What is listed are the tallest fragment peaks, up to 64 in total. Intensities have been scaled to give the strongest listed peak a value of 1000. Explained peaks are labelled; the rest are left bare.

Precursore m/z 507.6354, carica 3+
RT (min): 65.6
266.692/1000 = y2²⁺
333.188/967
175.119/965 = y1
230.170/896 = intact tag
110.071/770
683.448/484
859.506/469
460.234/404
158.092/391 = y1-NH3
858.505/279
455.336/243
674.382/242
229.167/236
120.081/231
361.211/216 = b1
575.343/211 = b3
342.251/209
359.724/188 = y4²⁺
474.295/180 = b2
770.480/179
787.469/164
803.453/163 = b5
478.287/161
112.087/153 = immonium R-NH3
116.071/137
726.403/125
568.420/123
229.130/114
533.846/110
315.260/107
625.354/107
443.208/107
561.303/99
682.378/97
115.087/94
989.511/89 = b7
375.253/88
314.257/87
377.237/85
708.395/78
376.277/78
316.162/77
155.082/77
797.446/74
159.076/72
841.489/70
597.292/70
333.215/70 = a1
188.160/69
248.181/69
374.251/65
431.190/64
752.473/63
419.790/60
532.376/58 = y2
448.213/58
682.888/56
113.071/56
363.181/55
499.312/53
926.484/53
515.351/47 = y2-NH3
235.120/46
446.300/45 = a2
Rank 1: [TMT6plex]-MLTIDADK[TMT6plex]R - secure, 99%
Mods: a TMT 6/10/11-plex tag on the N-terminus and a TMT 6/10/11-plex tag on K8
Formula: C60[13C]8H119N15[15N]2O19S
Calculated mass: 1519.8798 Da
Cleavages seen: 6 of 8
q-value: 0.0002
Precursor neutral mass: 1519.884 Da
Order not shown by the fragments: I4-D5, A6-D7

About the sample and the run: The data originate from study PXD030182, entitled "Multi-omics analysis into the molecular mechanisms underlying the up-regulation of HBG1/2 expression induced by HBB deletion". Sample source (organism): Homo sapiens. The study asks how homozygous knockout of HBB in the human erythroid progenitor cell line HUDEP2 leads to up-regulation of HBG1/2 (fetal globin). Wild-type and HBB-knockout cells (three biological replicates each) were compared by ATAC-seq, RNA-seq, TMT-labelled proteomics and TiO2-enriched phosphoproteomics. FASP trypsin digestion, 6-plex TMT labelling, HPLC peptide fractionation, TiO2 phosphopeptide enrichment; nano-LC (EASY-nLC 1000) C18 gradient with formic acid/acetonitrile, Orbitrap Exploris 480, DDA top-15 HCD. Conditions of this sample: strain: HUDEP2; material: cells; mixed conditions: wild type and HBB knockout. Peptides were produced with trypsin as the protease. How were the ions fragmented? By HCD.